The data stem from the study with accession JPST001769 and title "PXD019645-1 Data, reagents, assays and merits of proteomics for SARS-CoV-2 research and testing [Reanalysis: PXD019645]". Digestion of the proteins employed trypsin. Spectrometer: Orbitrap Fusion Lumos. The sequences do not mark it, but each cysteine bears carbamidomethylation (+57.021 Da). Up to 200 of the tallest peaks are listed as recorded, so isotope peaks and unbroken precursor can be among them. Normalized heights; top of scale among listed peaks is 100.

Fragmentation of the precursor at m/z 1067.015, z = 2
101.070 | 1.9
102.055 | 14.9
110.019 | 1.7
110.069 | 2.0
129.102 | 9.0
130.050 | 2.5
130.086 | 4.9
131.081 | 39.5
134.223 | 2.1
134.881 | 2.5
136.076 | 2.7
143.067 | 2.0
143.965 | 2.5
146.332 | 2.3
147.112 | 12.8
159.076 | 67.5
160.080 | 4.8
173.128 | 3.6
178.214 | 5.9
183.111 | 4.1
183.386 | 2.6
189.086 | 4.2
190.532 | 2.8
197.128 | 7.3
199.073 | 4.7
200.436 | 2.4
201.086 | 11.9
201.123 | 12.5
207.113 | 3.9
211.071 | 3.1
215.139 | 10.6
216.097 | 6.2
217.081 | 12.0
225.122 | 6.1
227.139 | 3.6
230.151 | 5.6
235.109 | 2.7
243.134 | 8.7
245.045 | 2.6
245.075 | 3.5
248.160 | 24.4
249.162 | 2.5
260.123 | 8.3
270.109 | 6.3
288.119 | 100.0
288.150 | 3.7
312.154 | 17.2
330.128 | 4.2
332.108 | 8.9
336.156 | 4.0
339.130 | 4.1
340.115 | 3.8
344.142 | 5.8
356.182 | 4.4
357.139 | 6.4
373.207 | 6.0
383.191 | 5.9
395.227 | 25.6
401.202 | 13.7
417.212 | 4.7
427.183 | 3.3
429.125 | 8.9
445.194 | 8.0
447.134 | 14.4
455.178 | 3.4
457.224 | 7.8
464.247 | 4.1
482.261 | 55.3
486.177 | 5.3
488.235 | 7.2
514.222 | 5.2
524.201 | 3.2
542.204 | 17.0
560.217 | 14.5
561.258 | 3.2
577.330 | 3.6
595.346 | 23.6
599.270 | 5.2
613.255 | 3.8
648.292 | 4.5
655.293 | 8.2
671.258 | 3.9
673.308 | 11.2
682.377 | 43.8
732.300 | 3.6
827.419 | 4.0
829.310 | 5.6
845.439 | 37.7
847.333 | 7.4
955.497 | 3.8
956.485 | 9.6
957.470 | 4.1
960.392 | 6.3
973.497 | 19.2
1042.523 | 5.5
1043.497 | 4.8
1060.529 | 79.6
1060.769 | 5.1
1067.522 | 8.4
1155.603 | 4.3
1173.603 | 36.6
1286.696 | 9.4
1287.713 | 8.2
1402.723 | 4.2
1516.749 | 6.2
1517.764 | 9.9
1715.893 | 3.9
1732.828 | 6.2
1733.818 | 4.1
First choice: SAELSEDDLLSQYSLSFTK
Est. probability: 0.99
Could also be: n/a
Calculated mass: 2132.0161 Da
Explained intensity: 77%
Bond coverage: 17 of 18
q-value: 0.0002
Neutral mass: 2132.015 Da
Residues the ladder does not order: S1-A2
Marked peaks: 101.070 imm. Q; 102.055 imm. E; 129.102 y1-H2O; 130.086 y1-NH3; 131.081 a2; 136.076 imm. Y; 147.112 y1; 159.076 b2; 160.080 b2 M+1; 173.128 internal LS-CO; 183.111 internal LS-H2O; 189.086 internal SE-CO; 199.073 internal SE-H2O; 201.086 internal AE; 201.123 internal LS; 207.113 internal SF-CO; 215.139 internal EL-CO; 216.097 internal SQ; 217.081 internal SE; 225.122 internal EL-H2O; 230.151 y2-H2O; 235.109 internal SF; 243.134 internal EL; 245.075 internal ED; 248.160 y2; 249.162 y2 M+1; 260.123 a3; 270.109 b3-H2O; 288.119 b3; 332.108 internal SED; 336.156 internal SFT; 344.142 internal DDL; 373.207 a4; 383.191 b4-H2O; 395.227 y3; 401.202 b4; 445.194 internal LSED; 447.134 internal SEDD; 464.247 y4-H2O; 482.261 y4; 488.235 b5; 577.330 y5-H2O; 595.346 y5; 599.270 b6-H2O; 682.377 y6; 732.300 b7; 845.439 y7; 847.333 b8; 973.497 y8; 1042.523 y9-H2O; 1043.497 y9-NH3; 1060.529 y9; 1155.603 y10-H2O; 1173.603 y10; 1286.696 y11; 1516.749 y13; 1517.764 y13 M+1; 1732.828 y15; 1733.818 y15 M+1